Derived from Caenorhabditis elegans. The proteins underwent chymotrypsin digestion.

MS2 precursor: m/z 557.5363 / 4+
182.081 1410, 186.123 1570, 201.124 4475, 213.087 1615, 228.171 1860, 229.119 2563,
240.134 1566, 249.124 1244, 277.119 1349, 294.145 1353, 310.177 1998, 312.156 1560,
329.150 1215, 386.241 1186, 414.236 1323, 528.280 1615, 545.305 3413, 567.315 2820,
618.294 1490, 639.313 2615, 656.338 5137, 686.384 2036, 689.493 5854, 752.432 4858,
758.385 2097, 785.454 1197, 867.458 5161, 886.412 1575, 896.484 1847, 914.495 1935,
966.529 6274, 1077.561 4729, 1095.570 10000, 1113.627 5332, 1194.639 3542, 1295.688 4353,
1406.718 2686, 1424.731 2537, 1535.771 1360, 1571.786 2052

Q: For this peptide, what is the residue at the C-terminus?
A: Tyrosine, written Y.

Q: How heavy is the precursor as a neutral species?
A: 2226.116 Da, where the mass equals 4 times (m/z − 1.00728).

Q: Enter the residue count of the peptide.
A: It contains 19 residues.

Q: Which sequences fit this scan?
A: VKGENQFETVEVDGKKEKY
Probability: 0.99
Runners-up: -

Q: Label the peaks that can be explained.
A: 1095.570: y(9); 966.529: y(8); 867.458: y(7); 656.338: b(6); 752.432: y(6); 1077.561: y(9)-H2O; 201.124: internal TV; 1295.688: y(11); 1194.639: y(10); 567.315: y(4); 1406.718: y(12)-H2O; 639.313: b(6)-NH3; 229.119: internal VE; 1424.731: y(12); 1571.786: y(13); 310.177: y(2); 228.171: b(2); 528.280: b(5); 186.123: internal KG; 182.081: y(1); 277.119: internal FE; 414.236: b(4); 249.124: internal FE-CO; 386.241: a(4)

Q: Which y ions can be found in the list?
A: y1, y2, y4, y6, y7, y8, y9, y10, y11, y12 and y13.

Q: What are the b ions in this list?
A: b2, b4, b5 and b6.

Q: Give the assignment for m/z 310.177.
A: Assignment for m/z 310.177: y(2), i.e. the last 2 residues (KY), charge 1+.

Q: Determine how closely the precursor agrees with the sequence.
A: The calculated m/z is 557.5365, so the error is -0.3 ppm.